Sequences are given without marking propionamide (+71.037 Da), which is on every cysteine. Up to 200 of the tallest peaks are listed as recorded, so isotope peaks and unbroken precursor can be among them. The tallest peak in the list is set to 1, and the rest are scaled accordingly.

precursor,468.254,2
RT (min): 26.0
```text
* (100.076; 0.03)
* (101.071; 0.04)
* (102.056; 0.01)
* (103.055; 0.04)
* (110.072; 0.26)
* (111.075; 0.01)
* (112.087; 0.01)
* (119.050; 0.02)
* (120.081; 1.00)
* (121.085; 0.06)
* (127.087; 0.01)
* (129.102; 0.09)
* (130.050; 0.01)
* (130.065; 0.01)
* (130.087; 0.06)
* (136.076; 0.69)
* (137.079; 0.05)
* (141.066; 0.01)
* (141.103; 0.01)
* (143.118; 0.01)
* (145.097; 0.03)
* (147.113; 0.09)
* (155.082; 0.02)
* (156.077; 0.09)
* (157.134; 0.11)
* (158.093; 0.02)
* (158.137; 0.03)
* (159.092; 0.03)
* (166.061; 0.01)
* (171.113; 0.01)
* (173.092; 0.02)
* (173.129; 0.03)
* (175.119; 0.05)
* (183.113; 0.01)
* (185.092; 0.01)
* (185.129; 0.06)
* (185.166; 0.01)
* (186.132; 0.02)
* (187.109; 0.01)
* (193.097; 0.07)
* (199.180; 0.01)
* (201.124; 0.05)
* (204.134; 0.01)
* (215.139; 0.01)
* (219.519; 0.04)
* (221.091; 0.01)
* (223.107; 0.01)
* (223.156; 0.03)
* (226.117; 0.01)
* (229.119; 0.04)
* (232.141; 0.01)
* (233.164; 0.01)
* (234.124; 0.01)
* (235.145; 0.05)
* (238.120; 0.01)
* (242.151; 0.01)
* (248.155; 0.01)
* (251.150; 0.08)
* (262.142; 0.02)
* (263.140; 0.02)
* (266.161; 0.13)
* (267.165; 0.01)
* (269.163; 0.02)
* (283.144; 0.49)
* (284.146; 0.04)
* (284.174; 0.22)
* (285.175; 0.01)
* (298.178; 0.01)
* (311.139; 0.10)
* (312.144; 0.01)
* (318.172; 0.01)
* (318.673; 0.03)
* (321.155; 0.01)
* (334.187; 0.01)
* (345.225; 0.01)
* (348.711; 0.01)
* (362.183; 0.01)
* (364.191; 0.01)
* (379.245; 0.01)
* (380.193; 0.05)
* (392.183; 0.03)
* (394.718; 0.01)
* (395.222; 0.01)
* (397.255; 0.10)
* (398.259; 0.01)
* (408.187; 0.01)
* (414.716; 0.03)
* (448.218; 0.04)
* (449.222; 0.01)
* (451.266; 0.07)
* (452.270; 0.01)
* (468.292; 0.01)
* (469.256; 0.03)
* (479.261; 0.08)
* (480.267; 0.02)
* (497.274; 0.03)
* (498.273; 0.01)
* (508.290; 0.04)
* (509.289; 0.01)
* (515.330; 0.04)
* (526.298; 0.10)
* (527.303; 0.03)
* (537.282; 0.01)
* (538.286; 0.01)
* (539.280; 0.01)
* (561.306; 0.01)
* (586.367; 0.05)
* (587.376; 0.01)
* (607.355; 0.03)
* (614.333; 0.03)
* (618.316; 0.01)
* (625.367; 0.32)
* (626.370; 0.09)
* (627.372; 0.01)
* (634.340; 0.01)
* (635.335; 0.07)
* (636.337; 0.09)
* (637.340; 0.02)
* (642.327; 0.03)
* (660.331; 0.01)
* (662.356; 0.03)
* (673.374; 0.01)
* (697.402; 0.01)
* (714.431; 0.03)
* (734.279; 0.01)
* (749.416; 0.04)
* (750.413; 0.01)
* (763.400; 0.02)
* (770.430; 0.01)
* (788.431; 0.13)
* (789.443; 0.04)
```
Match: FYVELHK, confident
Modifications: none; Formula: C46H66N10O11; Theoretical neutral mass: 934.4913 Da; Matched intensity: 71%; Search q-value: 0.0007; Neutral mass: 934.493 Da; Order not fixed by the main ion series: none
Peak labels: 147.113: y1 +K; 284.174: y2 +H; 397.255: y3 +L; 526.298: y4 +E; 625.367: y5 +V; 788.431: y6 +Y; 394.718: y6^2+; 311.139: b2 +FY; 129.102: y1-H2O; 130.087: y1-NH3; 266.161: y2-H2O; 379.245: y3-H2O; 508.290: y4-H2O; 607.355: y5-H2O; 283.144: a2; 201.124: int(VE-CO); 223.156: int(LH-CO); 229.119: int(VE); 235.145: int(YV-CO); 251.150: int(LH); 263.140: int(YV); 362.183: int(ELH-H2O); 380.193: int(ELH); 392.183: int(YVE); 479.261: int(VELH); 102.056: Imm-E; 110.072: Imm-H; 120.081: Imm-F; 136.076: Imm-Y; 111.075: Imm-H 13C; 121.085: Imm-F 13C; 137.079: Imm-Y 13C; 267.165: y2-H2O 13C; 284.146: a2 13C; 285.175: y2 13C; 312.144: b2 13C; 395.222: y6^2+ 13C; 398.259: y3 13C; 480.267: int(VELH) 13C; 509.289: y4-H2O 13C; 527.303: y4 13C; 626.370: y5 13C; 627.372: y5 13C2

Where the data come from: Protease: trypsin. MS instrument: Q Exactive.